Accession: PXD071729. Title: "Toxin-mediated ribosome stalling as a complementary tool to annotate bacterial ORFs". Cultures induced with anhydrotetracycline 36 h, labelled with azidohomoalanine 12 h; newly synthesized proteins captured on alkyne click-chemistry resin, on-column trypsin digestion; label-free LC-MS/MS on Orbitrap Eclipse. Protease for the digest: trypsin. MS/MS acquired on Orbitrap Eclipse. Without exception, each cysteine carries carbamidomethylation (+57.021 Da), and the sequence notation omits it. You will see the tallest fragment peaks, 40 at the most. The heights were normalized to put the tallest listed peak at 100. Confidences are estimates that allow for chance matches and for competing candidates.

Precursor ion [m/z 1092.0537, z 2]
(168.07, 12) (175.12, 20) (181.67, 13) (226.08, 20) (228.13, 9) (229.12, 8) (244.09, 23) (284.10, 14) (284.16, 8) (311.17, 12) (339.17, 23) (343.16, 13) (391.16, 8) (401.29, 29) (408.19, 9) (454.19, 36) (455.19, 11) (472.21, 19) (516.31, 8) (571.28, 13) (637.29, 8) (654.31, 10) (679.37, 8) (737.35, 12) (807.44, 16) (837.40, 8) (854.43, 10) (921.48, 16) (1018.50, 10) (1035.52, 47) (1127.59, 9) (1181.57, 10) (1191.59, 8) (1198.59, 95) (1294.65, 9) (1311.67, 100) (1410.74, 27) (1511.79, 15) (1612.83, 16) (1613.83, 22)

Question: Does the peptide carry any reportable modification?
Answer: No modifications to list.

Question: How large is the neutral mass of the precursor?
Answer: Computed: 2182.093 Da. Method: (m/z − 1.00728) × 2.

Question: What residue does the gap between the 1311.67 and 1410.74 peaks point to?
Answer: It works out to 99.07, which fits valine (V) (residue mass 99.07).

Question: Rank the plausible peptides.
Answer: ENLDVTTVIYNNGAYDILR
Confidence: firm

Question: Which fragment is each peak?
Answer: 175.12: y1; 401.29: y3; 516.31: y4; 679.37: y5; 807.44: y7; 921.48: y8; 1035.52: y9; 1198.59: y10; 1311.67: y11; 1410.74: y12; 1511.79: y13; 1612.83: y14; 244.09: b2; 472.21: b4; 571.28: b5; 1018.50: y9-NH3; 1181.57: y10-NH3; 1294.65: y11-NH3; 226.08: b2-H2O; 339.17: b3-H2O; 454.19: b4-H2O; 654.31: b6-H2O; 854.43: b8-H2O; 228.13: int NL; 229.12: int LD; 343.16: int NLD; 1613.83: y14 13C

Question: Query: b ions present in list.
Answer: b2, b4 and b5.